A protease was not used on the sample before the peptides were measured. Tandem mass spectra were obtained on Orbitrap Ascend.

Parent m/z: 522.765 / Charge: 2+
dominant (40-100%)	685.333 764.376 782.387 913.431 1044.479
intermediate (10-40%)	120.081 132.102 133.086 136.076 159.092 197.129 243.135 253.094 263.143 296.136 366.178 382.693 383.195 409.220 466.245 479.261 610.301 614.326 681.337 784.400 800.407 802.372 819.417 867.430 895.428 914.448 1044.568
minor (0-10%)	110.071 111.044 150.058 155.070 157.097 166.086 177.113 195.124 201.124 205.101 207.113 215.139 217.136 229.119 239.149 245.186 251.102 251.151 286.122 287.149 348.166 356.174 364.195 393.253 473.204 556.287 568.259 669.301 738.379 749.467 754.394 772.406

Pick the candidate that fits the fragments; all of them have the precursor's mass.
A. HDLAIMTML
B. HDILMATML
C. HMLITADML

Answer: B, HDILMATML. Matches (b and y ions) = 8 for A, 10 for B and 4 for C.

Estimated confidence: very strong, 99%
Assigned peaks: y1 (132.102); y2 (263.143); y3 (364.195); b2 (253.094); b3 (366.178); b4 (479.261); b5 (610.301); b6 (681.337); b7 (782.387); b8 (913.431); b3-H2O (348.166); b7-H2O (764.376); b7-H2O(2+) (382.693); b8-H2O (895.428); a7 (754.394); internal DI-CO (201.124); internal DI (229.119); imm. H (110.071)